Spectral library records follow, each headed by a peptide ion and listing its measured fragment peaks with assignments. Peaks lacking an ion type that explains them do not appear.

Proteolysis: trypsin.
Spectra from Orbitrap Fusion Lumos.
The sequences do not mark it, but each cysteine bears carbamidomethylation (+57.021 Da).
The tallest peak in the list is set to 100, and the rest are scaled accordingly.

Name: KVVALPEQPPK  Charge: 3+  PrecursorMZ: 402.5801
129.102	24	y1-18
130.086	11	y1-17
147.112	24	y1
155.118	12	b3-18^2+
199.108	10	internal PE-28
200.176	6	a2
209.092	7	internal PE-18
226.119	11	internal QP
226.155	5	y2-18
227.103	13	internal PE
244.166	40	y2
270.181	4	internal VVA
309.229	5	b3-18
323.209	5	y3-18
327.240	7	b3
341.219	100	y3
355.161	17	internal PEQ
370.283	15	a4
380.267	4	b4-18
381.251	4	b4-17
398.278	45	b4
424.256	5	b8-18^2+
451.267	8	y4-18
452.251	17	y4-17
469.277	6	y4
483.366	11	a5
511.361	29	b5
580.310	7	y5-18
598.321	13	y5
695.374	58	y6
Chance of being right: 0.99

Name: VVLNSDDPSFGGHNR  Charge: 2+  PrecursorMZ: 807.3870
171.149	13	a2
175.119	4	y1
185.165	1	internal VL-28
199.144	14	b2
202.083	2	internal NS
213.160	2	internal VL
228.134	5	internal LN
289.160	2	y2
312.229	2	b3
409.195	1	y3-17
432.136	2	internal NSDD
483.242	2	y4
523.237	1	y5-17
540.262	7	y5
687.329	6	y6
708.314	1	y13^2+
774.363	6	y7
853.411	3	y8-18
854.390	7	y8-17
871.413	100	y8
986.440	10	y9
1101.468	5	y10
1188.498	8	y11
1285.522	2	y12-17
1302.539	14	y12
1398.585	2	y13-17
1415.630	8	y13
Chance of being right: 0.99

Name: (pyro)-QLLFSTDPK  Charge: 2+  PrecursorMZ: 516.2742
120.080	39	imm F
129.102	6	y1-18
147.113	6	y1
197.128	6	a2
207.113	3	b2-18
225.123	3	b2
226.155	11	y2-18
227.139	1	y2-17
233.165	9	internal LF-28
235.108	5	internal FS
244.165	100	y2
261.160	3	internal LF
286.103	2	internal STD-18
304.114	2	internal STD
310.213	5	a3
338.208	14	b3
348.189	1	internal LFS
359.193	4	y3
451.182	5	internal FSTD
460.240	8	y4
485.274	1	b4
529.261	2	y5-18
547.272	65	y5
676.328	5	y6-18
694.339	47	y6
807.422	5	y7
Chance of being right: 0.99

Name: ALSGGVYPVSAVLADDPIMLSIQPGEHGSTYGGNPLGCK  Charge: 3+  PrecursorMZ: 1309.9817
169.134	7	internal PV-28
185.128	7	b2
197.128	7	internal PV
202.082	7	internal SGG
258.144	11	internal LSG
266.149	6	internal PVS-18
283.140	7	internal QPG
284.160	13	internal PVS
301.151	14	internal SGGV
307.143	7	y2
342.185	9	internal PIM
355.197	31	internal PVSA
358.209	7	a5
364.165	18	y3
386.204	7	b5
415.181	6	internal LADD
454.267	29	internal PVSAV
457.276	22	a6
467.261	9	b6-18
485.270	18	b6
567.350	18	internal PVSAVL
574.302	46	y5
620.343	7	a7
630.323	6	b7-18
648.332	10	b7
688.342	6	y6
802.385	20	y8
965.454	10	y9
1066.498	9	y10
1153.528	7	y11
1210.555	40	y12
1347.611	29	y13
1533.671	7	y15
1612.729	10	y16-18
1613.720	16	y16-17
1630.722	100	y16
1741.771	45	y17-17
1958.904	18	y19
2413.156	25	y23
Chance of being right: 0.99